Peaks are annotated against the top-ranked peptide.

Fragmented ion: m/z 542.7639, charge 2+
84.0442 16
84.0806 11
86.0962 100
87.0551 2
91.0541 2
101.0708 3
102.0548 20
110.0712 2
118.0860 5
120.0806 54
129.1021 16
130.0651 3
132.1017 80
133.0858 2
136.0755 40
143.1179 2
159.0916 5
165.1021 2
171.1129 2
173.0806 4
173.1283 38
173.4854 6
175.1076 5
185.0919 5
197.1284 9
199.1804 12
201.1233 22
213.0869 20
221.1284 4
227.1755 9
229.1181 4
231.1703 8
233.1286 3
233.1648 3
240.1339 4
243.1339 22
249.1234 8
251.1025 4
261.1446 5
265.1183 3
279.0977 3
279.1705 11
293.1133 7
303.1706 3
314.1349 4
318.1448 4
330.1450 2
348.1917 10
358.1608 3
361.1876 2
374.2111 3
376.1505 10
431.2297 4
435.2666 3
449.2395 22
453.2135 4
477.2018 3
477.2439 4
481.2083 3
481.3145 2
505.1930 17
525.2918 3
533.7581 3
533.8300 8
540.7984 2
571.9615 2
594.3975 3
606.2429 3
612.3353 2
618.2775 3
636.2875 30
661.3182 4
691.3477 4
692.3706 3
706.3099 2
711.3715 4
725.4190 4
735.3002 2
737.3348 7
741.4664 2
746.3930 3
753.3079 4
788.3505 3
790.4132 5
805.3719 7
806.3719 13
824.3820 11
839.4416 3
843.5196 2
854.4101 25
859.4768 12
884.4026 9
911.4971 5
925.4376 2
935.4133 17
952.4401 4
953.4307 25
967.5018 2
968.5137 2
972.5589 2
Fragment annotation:
mz,ion
84.0442,E-H2O immonium
86.0962,L/I immonium
102.0548,E immonium
120.0806,F immonium
132.1017,y1
136.0755,Y immonium
173.1283,a2
185.0919,int(PD-CO)
201.1233,b2
213.0869,int(PD)
221.1284,int(FT-CO)
243.1339,y2-H2O
249.1234,int(FT)
251.1025,int(DY-CO)
261.1446,y2
265.1183,int(YE-CO)
279.0977,int(DY)
293.1133,int(YE)
314.1349,int(TPD)
348.1917,b3
376.1505,int(PDY)
431.2297,b4-H2O
449.2395,b4
477.2018,int(TPDY)
505.1930,int(PDYE)
533.7581,precursor-H2O++
618.2775,y5-H2O
636.2875,y5
661.3182,b6
737.3348,y6
806.3719,b7-H2O
824.3820,b7
884.4026,y7
935.4133,b8-H2O
953.4307,b8
Candidate: SLFTPDYEL (near certain)
Modifications: none
Matched intensity: 68%
Cleavages seen: 6 of 8
Stretches of unproven order: S1-L2, P5-D6
Probable co-eluting peptide: LLEQQLWGV, 2+, precursor 543.30. Ions: y1 118.0860, y2 175.1076, b2 227.1755, y3 361.1876, b5 612.3353, b6 725.4190, b7 911.4971, b8 968.5137

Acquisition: Sample organism: Homo sapiens. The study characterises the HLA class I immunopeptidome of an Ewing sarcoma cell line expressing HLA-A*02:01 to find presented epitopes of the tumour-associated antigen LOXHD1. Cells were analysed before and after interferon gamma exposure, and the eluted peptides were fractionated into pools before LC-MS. The sample: run type: fraction series; strain: SK-N-MC expressing HLA-A*02:01; material: cells; health: Ewing sarcoma; treatment: interferon gamma; dose: 100 IU/mL; time: 24 h; extract: HLA class I peptides (bb7.2 immunoprecipitation); fraction: 9. The samples were not digested with a protease. Mass spectrometer: Orbitrap Fusion. Fragmentation method: HCD.